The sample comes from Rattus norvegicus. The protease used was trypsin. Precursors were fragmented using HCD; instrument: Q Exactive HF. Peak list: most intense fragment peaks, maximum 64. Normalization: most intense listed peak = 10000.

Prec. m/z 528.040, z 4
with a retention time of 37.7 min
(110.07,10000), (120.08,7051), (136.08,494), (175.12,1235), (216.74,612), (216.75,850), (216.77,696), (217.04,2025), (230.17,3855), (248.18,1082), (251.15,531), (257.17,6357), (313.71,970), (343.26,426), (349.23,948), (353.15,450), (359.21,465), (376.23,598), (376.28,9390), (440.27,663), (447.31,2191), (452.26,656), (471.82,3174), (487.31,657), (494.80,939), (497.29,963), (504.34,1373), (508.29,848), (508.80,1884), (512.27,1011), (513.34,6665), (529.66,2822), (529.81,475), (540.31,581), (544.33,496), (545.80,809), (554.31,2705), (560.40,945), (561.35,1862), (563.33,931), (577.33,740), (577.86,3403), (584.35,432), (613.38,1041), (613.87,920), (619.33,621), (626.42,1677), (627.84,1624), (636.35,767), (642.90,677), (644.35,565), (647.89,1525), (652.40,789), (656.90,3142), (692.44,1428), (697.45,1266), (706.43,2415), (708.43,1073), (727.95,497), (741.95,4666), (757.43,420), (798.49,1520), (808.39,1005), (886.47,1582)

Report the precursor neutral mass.
2108.131 Da, the result of (m/z minus 1.00728) times 4.

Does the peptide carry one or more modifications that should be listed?
Yes. The peptide carries the following: a TMT 6/10/11-plex tag on the N-terminus, oxidation on M10 and a TMT 6/10/11-plex tag on K14.

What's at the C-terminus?
Lysine, symbol K.

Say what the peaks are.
{"376.28": "y1+ +K(tmt)", "504.34": "y2+ +Q", "561.35": "y3+ +G", "708.43": "y4+ +F", "652.40": "b4+", "440.27": "b6++ +LN", "497.29": "b7++ +N", "554.31": "b8++ +N", "627.84": "b9++ +F", "487.31": "y2-NH3+", "544.33": "y3-NH3+", "545.80": "b8-NH3++", "619.33": "b9-NH3++", "110.07": "immonium H", "120.08": "immonium F", "230.17": "whole tag"}

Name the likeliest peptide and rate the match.
(tmt)-AITHLNNNFM(ox)FGQK(tmt)
Confidence: 99%

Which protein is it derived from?
Heterogeneous nuclear ribonucleoprotein L (Hnrnpl, F1LQ48), residues 469 to 482.

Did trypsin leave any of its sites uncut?
It has none.

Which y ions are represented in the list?
y1, y2, y3 and y4.

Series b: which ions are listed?
b4, b6, b7, b8 and b9.